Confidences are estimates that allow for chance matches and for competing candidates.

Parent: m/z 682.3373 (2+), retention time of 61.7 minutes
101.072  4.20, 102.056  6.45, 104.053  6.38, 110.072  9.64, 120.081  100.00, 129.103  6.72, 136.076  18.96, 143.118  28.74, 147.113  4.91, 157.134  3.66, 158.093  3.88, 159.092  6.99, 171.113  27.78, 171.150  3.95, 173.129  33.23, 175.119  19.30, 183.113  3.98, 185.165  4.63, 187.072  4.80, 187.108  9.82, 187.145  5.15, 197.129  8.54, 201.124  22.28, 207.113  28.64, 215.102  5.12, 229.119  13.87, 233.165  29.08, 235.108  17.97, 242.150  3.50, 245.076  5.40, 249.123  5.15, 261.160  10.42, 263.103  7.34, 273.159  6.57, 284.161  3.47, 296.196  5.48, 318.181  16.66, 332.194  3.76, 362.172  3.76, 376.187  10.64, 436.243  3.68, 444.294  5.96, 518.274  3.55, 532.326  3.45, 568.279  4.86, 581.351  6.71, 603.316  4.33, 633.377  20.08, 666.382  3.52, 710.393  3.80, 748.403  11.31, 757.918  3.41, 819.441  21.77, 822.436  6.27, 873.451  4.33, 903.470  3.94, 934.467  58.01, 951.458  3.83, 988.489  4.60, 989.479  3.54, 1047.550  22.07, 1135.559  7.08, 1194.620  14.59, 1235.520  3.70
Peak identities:
| m/z | ion |
|---|---|
| 175.119 | y1 |
| 444.294 | y4 |
| 581.351 | y5 |
| 710.393 | y6 |
| 873.451 | y7 |
| 988.489 | y8 |
| 1135.559 | y9 |
| 568.279 | y9++ |
| 229.119 | b2 |
| 376.187 | b3 |
| 158.093 | y1-NH3 |
| 201.124 | a2 |
| 102.056 | imm. E |
| 110.072 | imm. H |
| 120.081 | imm. F |
| 136.076 | imm. Y |
Ranked matches: {"VEFDYEHGLVR": "strong"}
Calculated mass: 1362.6568 Da | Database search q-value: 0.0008 | Measured neutral mass: 1362.660 Da | Peptide ends: one end was not made by the enzyme | Order not fixed by the main ion series: V1-E2, G8-V10

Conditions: The proteins had been digested by trypsin. Fragmentation type: HCD.